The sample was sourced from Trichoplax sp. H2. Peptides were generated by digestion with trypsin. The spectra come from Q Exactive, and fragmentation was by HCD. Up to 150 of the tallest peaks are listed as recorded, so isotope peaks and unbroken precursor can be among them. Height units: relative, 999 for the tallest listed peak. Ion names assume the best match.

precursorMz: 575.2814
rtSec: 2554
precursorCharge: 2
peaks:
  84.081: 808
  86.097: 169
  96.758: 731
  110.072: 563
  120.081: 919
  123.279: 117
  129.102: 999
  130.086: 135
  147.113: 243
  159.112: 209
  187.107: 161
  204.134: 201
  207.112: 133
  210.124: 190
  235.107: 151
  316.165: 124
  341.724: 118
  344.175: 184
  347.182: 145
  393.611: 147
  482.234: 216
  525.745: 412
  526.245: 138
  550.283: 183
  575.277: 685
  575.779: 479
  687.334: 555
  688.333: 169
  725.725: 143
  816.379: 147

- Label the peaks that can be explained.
  84.08  immonium K-NH3
110.07  immonium H
120.08  immonium F
129.10  y1-H2O
130.09  y1-NH3
147.11  y1
159.11  a2
187.11  b2
204.13  y2
207.11  internal SF-CO
235.11  internal SF
316.17  b3-H2O
344.18  y7++
482.23  y9++
525.75  y10++
526.25  y10++ isotope
550.28  y6
575.28  precursor++
575.78  precursor++ isotope
687.33  y7
688.33  y7 isotope
816.38  y8

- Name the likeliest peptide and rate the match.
  VSFEHGTTSGK
Probability: 99%